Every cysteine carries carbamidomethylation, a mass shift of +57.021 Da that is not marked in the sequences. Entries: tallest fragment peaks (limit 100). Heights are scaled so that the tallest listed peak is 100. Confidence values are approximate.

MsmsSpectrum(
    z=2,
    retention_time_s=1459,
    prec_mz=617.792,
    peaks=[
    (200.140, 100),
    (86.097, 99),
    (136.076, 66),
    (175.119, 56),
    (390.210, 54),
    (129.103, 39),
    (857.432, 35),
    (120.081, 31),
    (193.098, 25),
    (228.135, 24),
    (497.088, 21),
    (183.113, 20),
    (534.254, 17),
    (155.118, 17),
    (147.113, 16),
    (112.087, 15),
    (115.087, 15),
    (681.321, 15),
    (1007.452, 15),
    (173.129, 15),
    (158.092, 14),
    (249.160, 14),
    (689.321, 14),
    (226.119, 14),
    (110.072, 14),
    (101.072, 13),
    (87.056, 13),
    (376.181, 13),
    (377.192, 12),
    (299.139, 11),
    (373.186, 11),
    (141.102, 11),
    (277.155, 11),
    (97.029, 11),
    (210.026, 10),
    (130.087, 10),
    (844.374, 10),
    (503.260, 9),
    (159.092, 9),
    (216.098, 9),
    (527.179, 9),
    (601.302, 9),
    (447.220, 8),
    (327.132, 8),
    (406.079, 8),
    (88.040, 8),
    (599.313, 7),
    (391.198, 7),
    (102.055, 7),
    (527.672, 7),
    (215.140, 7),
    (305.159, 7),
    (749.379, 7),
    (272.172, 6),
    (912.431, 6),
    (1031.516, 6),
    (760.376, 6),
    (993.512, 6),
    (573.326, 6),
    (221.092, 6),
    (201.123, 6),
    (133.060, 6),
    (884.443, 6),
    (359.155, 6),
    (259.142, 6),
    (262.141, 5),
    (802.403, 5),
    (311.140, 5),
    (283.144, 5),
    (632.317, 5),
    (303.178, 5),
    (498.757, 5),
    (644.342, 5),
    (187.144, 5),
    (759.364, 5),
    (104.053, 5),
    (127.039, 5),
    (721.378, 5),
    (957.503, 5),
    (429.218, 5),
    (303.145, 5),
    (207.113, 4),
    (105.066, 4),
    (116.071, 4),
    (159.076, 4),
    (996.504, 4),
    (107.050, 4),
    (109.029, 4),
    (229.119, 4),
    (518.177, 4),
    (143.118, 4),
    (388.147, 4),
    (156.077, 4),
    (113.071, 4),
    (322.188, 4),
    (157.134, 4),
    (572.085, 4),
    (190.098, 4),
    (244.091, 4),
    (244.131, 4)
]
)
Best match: NIYYFSANDK
Estimated confidence: 99%
Elemental formula: C57H79N13O18 | Calculated monoisotopic mass: 1233.5666 Da | Share of listed intensity explained: 41% | Cleavages seen: 8 of 9 | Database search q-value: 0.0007 | Source protein: Heat shock protein 90, putative (PF3D7_1118200, Q8III6) | Protein positions: 658-667 | Neutral mass: 1233.569 Da
Explained peaks: y1 = 147.11 | y2 = 262.14 | y3 = 376.18 | y4 = 447.22 | y5 = 534.25 | y6 = 681.32 | y8 = 1007.45 | b2 = 228.14 | b3 = 391.20 | y1-H2O = 129.10 | y1-NH3 = 130.09 | y2-H2O = 244.13 | y3-NH3 = 359.16 | b3-H2O = 373.19 | a1 = 87.06 | a2 = 200.14 | internal SAND = 388.15 | imm L/I = 86.10 | imm D = 88.04 | imm F = 120.08 | imm Y = 136.08

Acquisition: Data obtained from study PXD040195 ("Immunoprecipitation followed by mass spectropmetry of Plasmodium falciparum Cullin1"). Sampled organism(s): Plasmodium falciparum 3D7. Conditions of this sample: material: parasite lysate (asexual erythrocytic stages); genotype: GFP-expressing control; treatment: GFP-Trap immunoprecipitation; time: asynchronous culture; medium: RPMI 1640-albumax with human erythrocytes; extract: GFP-Trap eluate, in-gel tryptic digest. The proteins underwent trypsin digestion. Instrument = Q Exactive HF; fragmentation = HCD.